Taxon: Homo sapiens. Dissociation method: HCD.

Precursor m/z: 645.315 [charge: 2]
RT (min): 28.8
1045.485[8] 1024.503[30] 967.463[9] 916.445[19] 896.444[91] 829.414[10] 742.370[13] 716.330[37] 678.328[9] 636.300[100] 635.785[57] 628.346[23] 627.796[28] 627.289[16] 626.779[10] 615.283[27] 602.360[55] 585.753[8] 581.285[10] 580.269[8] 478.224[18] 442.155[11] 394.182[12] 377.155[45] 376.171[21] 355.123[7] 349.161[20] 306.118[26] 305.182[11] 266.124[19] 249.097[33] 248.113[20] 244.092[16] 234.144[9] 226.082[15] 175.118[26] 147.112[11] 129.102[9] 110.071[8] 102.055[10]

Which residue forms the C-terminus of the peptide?
Lysine, written K.

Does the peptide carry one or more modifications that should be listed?
No.

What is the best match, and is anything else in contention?
QHGAPGPGPADASK - high, 99%

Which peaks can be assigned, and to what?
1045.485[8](?) 1024.503[30](y12) 967.463[9](?) 916.445[19](?) 896.444[91](y10) 829.414[10](?) 742.370[13](y8) 716.330[37](?) 678.328[9](?) 636.300[100](?) 635.785[57](?) 628.346[23](?) 627.796[28](?) 627.289[16](?) 626.779[10](?) 615.283[27](?) 602.360[55](?) 585.753[8](?) 581.285[10](y13++) 580.269[8](?) 478.224[18](?) 442.155[11](?) 394.182[12](b4) 377.155[45](b4-NH3) 376.171[21](b4-H2O) 355.123[7](?) 349.161[20](?) 306.118[26](b3-NH3) 305.182[11](y3) 266.124[19](b2) 249.097[33](b2-NH3) 248.113[20](b2-H2O) 244.092[16](?) 234.144[9](y2) 226.082[15](?) 175.118[26](?) 147.112[11](y1) 129.102[9](y1-H2O) 110.071[8](immonium H) 102.055[10](?)

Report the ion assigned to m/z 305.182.
The peak at m/z 305.182 belongs to y3, i.e. the last 3 residues (ASK), charge 1+.